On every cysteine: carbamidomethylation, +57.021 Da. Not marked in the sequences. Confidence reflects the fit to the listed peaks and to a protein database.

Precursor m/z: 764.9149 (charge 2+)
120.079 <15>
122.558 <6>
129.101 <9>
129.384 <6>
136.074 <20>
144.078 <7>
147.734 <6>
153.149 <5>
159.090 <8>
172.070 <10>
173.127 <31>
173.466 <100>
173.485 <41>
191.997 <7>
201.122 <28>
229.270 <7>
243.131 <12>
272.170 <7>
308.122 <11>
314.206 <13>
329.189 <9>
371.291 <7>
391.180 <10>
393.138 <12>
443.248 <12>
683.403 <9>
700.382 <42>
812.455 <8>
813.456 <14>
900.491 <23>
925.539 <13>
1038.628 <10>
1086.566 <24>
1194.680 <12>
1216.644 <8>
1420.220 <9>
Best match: SILEWSLPVIDEK
Confidence: 0.99
Precursor mass error: -2.1 ppm
Backbone bonds with an ion: 6 of 12
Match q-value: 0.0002
Measured neutral mass: 1527.815 Da
Residues the ladder does not order: S1-I2, S6-L7, P8-I10, D11-K13
Annotated peaks:
y6 700.382
a2 173.127
b2 201.122
y9 1086.566
y8 900.491
b3 314.206
b4 443.248
y3 391.180
y1-H2O 129.101
immonium W 159.090

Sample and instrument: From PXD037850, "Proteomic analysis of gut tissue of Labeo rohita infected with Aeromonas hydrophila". The material is from Labeo rohita. The proteins had been digested by trypsin. Instrument: Orbitrap Fusion (fragmentation by HCD).